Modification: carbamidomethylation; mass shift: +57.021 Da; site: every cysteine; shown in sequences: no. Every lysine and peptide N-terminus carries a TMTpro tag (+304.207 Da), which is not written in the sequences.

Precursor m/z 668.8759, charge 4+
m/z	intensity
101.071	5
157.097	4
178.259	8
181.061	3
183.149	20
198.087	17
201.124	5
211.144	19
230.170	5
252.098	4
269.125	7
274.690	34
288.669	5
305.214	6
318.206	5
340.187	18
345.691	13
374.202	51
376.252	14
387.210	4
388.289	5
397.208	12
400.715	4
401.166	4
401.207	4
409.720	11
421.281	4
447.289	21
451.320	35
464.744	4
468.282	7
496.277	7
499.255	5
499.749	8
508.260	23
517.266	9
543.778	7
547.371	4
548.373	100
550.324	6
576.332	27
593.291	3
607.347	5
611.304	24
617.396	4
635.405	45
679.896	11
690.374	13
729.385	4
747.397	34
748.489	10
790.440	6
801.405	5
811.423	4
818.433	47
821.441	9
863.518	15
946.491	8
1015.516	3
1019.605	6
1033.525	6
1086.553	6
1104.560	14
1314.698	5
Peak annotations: [(451.320, "y1 +K"), (548.373, "y2 +P"), (274.690, "y2++"), (635.405, "y3 +S"), (318.206, "y3++"), (748.489, "y4 +I"), (863.518, "y5 +D"), (1019.605, "y7 +GV"), (679.896, "y10++ +PLE"), (376.252, "b1 +A"), (447.289, "b2 +A"), (576.332, "b3 +E"), (690.374, "b4 +N"), (747.397, "b5 +G"), (818.433, "b6 +A"), (946.491, "b7 +Q"), (1033.525, "b8 +S"), (1104.560, "b9 +A"), (1314.698, "b11 +PL"), (617.396, "y3-H2O"), (729.385, "b5-H2O"), (801.405, "b6-NH3"), (1015.516, "b8-H2O"), (1086.553, "b9-H2O"), (790.440, "a6"), (157.097, "int GV"), (183.149, "int PL-CO"), (201.124, "int IS"), (211.144, "int PL"), (340.187, "int PLE"), (397.208, "int PLEG"), (401.166, "int EGVD"), (421.281, "int PLPL"), (496.277, "int PLEGV"), (550.324, "int PLPLE"), (607.347, "int PLPLEG"), (611.304, "int PLEGVD"), (101.071, "immonium Q"), (305.214, "cleaved tag")]
ID: AAENGAQSAPLPLEGVDISPK (confidence 99%)
Modifications: only the fixed ones
Chemical formula: C105[13C]14H196N26[15N]4O38
Monoisotopic mass: 2671.4678 Da
Error: +2.5 ppm
Bonds covered: 16 of 20
Organism: Mus musculus
Order taken from the database: P10-L11, P12-E14, G15-V16

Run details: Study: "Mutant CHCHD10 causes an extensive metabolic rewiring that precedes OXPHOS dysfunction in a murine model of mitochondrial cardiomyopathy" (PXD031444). The sample comes from Mus musculus. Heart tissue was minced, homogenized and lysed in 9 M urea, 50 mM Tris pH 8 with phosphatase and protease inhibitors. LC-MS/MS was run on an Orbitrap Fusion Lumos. The proteins were cleaved with trypsin. The spectra come from Orbitrap Fusion Lumos, and fragmentation was by HCD.